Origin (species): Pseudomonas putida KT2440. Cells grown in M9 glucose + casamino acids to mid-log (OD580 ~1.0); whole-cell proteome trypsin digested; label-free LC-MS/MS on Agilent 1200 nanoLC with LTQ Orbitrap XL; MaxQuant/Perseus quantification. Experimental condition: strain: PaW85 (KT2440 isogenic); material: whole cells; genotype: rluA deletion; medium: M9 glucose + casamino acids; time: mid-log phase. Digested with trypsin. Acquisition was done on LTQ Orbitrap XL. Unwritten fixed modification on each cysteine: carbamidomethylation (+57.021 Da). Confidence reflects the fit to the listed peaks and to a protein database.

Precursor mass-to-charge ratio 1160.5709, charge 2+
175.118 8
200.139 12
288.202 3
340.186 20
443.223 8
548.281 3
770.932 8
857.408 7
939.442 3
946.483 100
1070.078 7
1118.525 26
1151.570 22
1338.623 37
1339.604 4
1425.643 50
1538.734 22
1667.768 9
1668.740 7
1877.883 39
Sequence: QVAGSPLELSGYGDPMGLMELR [probable]
Modified residues: none; Molecular formula: C100H162N26O33S2; Intensity explained: 92%; Backbone bonds with an ion: 10 of 21; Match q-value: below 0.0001; Taxon: Pseudomonas putida; Neutral mass: 2319.127 Da; Order not fixed by the main ion series: Q1-S5, P6-L7, G11-Y12, G13-D14, P15-L18, M19-E20
Explained peaks: y8 at 946.483, y13 at 1425.643, y17 at 1877.883, y12 at 1338.623, y10 at 1118.525, parent-H2O 2+ at 1151.570, y14 at 1538.734, internal-PLE at 340.186, a2 at 200.139, y15 at 1667.768, b5 at 443.223, y1 at 175.118, y2 at 288.202, y17 2+ at 939.442, y4 at 548.281